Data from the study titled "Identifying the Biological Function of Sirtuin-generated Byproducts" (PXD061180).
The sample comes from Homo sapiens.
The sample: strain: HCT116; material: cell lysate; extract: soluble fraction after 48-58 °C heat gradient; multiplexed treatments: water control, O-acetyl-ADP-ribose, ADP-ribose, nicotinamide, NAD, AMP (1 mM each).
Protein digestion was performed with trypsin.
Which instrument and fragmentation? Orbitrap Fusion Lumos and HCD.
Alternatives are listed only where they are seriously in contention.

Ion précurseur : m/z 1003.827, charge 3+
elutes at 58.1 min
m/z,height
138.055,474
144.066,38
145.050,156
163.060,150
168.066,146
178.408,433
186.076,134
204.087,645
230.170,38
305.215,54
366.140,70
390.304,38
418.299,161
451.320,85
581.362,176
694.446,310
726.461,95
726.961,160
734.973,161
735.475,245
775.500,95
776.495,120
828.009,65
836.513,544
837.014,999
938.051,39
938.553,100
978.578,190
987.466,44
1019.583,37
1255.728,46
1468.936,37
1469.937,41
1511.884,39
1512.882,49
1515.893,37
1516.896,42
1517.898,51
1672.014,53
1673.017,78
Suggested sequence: [+304.2071]-IYIPLN[+1540.5285]K[+304.2071], probability 0.90
Mods: a TMTpro tag on the N-terminus, an N-glycan of composition HexNAc2Hex7 on N6 and a TMTpro tag on K7
Monoisotopic mass: 3008.4595 Da
Explained intensity: 71%
From protein: Nicastrin (NCSTN, Q92542)
Location: 40-46
Observed mass: 3008.459 Da
Order taken from the database: P4-N6
Peak annotations:
| m/z | ion |
|---|---|
| 837.014 | Y1²⁺ 13C |
| 204.087 | HexNAc oxonium |
| 836.513 | Y1²⁺ |
| 138.055 | HexNAc fragment oxonium |
| 694.446 | b3 |
| 735.475 | Y0²⁺ 13C |
| 581.362 | b2 |
| 418.299 | b1 |
| 734.973 | Y0²⁺ |
| 168.066 | HexNAc-2H2O oxonium |
| 186.076 | HexNAc-H2O oxonium |
| 775.500 | y4 |
| 451.320 | y1 |
| 1673.017 | Y1 13C |
| 366.140 | HexHexNAc oxonium |
| 305.215 | whole tag |
| 1672.014 | Y1 |
| 1469.937 | Y0 13C |
| 938.051 | Y2²⁺ |
| 390.304 | a1 |
| 144.066 | HexNAc fragment oxonium |
| 1468.936 | Y0 |